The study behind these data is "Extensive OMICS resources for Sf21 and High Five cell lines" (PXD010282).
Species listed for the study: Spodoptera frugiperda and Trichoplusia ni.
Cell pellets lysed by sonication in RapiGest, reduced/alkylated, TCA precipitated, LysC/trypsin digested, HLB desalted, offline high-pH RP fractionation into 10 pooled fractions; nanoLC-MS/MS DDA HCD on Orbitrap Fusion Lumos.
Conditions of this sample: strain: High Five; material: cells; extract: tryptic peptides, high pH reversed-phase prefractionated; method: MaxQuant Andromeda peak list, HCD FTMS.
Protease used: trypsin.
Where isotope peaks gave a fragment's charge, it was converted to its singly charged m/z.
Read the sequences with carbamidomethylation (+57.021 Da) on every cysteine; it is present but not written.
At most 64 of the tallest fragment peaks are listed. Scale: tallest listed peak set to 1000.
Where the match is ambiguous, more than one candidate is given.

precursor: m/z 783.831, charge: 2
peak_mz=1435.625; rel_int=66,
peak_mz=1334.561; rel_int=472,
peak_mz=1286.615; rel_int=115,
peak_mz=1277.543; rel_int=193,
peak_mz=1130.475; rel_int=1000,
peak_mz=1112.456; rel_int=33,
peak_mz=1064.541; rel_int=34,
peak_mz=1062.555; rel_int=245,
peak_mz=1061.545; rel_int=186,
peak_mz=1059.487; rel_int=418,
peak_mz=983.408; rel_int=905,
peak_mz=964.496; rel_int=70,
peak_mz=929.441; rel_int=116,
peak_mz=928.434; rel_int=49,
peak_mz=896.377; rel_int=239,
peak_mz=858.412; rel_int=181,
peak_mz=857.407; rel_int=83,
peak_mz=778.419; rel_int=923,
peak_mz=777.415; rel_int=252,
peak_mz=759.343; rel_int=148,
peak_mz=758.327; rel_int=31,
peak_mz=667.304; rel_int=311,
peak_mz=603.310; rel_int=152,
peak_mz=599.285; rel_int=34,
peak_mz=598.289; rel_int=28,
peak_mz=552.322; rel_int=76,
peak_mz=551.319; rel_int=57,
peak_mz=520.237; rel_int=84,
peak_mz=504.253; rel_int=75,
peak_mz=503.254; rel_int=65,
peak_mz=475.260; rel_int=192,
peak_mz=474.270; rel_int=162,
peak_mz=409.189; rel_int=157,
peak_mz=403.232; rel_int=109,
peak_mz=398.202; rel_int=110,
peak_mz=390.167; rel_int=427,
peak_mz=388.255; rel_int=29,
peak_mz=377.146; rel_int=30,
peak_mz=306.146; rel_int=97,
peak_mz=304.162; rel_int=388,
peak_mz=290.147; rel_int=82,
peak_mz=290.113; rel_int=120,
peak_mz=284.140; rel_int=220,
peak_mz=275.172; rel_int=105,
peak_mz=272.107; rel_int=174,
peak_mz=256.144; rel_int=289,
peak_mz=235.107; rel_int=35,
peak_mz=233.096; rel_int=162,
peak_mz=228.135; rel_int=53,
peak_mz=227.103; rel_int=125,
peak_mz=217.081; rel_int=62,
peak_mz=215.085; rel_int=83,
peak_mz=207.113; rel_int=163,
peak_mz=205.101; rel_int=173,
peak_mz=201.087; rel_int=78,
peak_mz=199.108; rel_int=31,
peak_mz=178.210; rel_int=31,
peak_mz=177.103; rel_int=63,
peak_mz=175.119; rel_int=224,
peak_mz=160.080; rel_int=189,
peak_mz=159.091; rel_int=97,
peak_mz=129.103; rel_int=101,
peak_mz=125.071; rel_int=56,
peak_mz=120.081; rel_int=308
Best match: MTGFFSNDFTEDR [very high, 99%]
Mods: none; Calculated mass: 1565.6457 Da; Explained intensity: 44%; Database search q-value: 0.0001; Protein: DmX-like protein 2 isoform X1 (LOC113503468, A0A7E5WLM7); Position in protein: 1801-1813; Precursor neutral mass: 1565.647 Da; Residues whose order the peaks leave open: N7-D8, T10-E11
Peak assignments: 175.119 -> y1; 290.147 -> y2; 520.237 -> y4; 667.304 -> y5; 896.377 -> y7; 983.408 -> y8; 1130.475 -> y9; 1277.543 -> y10; 1334.561 -> y11; 1435.625 -> y12; 233.096 -> b2; 290.113 -> b3; 1112.456 -> y9-18; 215.085 -> b2-18; 272.107 -> b3-18; 205.101 -> a2; 207.113 -> int. FS-28; 235.107 -> int. FS; 306.146 -> int. TGF; 377.146 -> int. NDF; 120.081 -> imm. F